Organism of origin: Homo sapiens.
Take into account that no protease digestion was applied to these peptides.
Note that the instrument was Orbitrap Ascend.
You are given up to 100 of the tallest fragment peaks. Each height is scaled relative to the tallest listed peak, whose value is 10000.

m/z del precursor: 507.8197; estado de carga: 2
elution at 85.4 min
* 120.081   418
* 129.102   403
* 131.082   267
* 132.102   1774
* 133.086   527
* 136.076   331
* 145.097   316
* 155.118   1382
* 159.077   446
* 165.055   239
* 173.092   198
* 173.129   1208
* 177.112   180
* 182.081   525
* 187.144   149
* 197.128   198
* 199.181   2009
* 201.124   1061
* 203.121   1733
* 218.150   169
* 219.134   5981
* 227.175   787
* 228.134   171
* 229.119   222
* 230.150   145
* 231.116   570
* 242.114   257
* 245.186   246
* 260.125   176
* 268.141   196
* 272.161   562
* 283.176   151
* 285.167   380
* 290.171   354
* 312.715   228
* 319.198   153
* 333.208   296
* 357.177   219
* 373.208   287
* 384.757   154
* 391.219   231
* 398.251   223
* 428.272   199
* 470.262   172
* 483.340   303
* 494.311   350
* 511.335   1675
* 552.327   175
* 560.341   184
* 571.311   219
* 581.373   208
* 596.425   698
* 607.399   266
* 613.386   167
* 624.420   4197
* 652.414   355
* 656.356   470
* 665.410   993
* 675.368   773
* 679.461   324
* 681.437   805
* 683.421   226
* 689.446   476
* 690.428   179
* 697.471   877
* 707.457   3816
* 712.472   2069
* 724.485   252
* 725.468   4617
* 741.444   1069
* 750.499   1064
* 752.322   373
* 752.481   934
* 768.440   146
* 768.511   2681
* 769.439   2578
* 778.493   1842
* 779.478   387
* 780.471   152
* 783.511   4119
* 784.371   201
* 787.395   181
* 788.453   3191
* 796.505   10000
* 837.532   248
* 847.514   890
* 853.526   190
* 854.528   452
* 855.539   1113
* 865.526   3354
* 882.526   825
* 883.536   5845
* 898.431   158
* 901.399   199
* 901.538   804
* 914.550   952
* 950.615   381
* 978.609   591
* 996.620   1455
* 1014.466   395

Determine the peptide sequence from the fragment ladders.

Precursor record: m/z 507.8197 | charge 2+ | neutral mass 1013.625 Da.

Stepping through the y ions from the C-terminus, beginning from water plus a proton (19.018):
y1 132.102: +113.084 = L/I
y2 219.134: +87.032 = S
y3 290.171: +71.037 = A
y4 391.219: +101.048 = T
Spacing between the final y ion and MH+: 623.41 = residues not identified by this step

Series: b; read from: N-terminus; start: a proton (1.007):
b2 285.167: +284.160 = a gap that fits Q + R (order open)
b3 398.251: +113.084 = L/I
b4 511.335: +113.084 = L/I
b5 624.420: +113.085 = L/I
b6 725.468: +101.048 = T
b7 796.505: +71.037 = A
b8 883.536: +87.031 = S
Beyond the last b ion, up to the whole peptide (MH+, less water): 113.09 = L/I

These steps get as far as <gap 284.160>LLLTASL, leaving the gaps open. Each L may be isoleucine.

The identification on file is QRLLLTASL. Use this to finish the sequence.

284.160: QR, 284.160 by calculation
Calculated mass 1013.623 Da; observed 1013.625 Da.

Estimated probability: 0.99
Assignments:
131.082 → internal AS-CO
132.102 → y1
145.097 → internal TA-CO
159.077 → internal AS
173.092 → internal TA
199.181 → internal LL-CO
201.124 → y2-H2O
219.134 → y2
227.175 → internal LL
242.114 → internal TAS-H2O
260.125 → internal TAS
268.141 → b2-NH3
272.161 → y3-H2O
285.167 → b2
290.171 → y3
312.715 → b5^2
373.208 → y4-H2O
391.219 → y4
398.251 → b3
483.340 → a4
494.311 → b4-NH3
511.335 → b4
596.425 → a5
607.399 → b5-NH3
624.420 → b5
697.471 → a6
707.457 → b6-H2O
725.468 → b6
768.511 → a7
778.493 → b7-H2O
779.478 → b7-NH3
796.505 → b7
855.539 → a8
865.526 → b8-H2O
883.536 → b8
Probable second peptide in the scan: VMAPRTLLL, 2+, precursor 507.31. Ions: b2 231.116, y2 245.186, b6 656.356, y6 712.472, b7 769.439, y7 783.511, b8 882.526, y8 914.550